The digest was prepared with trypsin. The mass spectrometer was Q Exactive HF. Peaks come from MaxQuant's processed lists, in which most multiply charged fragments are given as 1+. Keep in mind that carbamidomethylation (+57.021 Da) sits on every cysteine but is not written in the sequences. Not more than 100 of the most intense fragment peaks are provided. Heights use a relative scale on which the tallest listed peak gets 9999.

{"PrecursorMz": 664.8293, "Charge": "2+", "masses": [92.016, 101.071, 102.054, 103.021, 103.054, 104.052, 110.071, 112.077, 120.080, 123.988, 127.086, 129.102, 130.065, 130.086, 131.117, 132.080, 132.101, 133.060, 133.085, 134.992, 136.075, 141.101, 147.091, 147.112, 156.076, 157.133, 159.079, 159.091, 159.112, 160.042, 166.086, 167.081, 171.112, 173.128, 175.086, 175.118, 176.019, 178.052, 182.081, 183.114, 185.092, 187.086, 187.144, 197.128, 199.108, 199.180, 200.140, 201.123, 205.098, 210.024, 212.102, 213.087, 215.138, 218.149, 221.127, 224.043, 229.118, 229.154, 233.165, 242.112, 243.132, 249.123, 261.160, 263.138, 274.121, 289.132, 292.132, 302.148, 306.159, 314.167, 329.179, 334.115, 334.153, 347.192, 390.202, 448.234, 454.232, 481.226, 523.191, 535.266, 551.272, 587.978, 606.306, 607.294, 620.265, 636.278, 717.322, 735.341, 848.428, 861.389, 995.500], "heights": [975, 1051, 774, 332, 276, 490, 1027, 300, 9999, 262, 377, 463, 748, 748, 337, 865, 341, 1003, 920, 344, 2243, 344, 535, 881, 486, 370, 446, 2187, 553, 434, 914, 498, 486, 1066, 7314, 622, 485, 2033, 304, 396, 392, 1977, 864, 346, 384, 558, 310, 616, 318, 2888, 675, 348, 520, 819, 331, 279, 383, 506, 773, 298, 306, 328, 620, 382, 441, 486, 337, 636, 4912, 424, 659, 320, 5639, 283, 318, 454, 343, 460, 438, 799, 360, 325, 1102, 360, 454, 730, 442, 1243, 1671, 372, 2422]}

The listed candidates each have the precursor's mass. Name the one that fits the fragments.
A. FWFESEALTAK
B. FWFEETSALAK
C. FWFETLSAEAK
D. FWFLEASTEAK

Choice D (FWFLEASTEAK).

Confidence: 99%
Ion assignments: [(147.11, "y(1)"), (218.15, "y(2)"), (347.19, "y(3)"), (448.23, "y(4)"), (535.27, "y(5)"), (606.31, "y(6)"), (735.34, "y(7)"), (848.43, "y(8)"), (995.50, "y(9)"), (334.15, "b(2)"), (481.23, "b(3)"), (129.10, "y(1)-18"), (130.09, "y(1)-17"), (200.14, "y(2)-18"), (201.12, "y(2)-17"), (329.18, "y(3)-18"), (306.16, "a(2)"), (215.14, "int(LE-28)"), (233.17, "int(FL-28)"), (243.13, "int(LE)"), (261.16, "int(FL)"), (314.17, "int(LEA)"), (390.20, "int(FLE)"), (102.05, "immonium E"), (120.08, "immonium F"), (159.09, "immonium W")]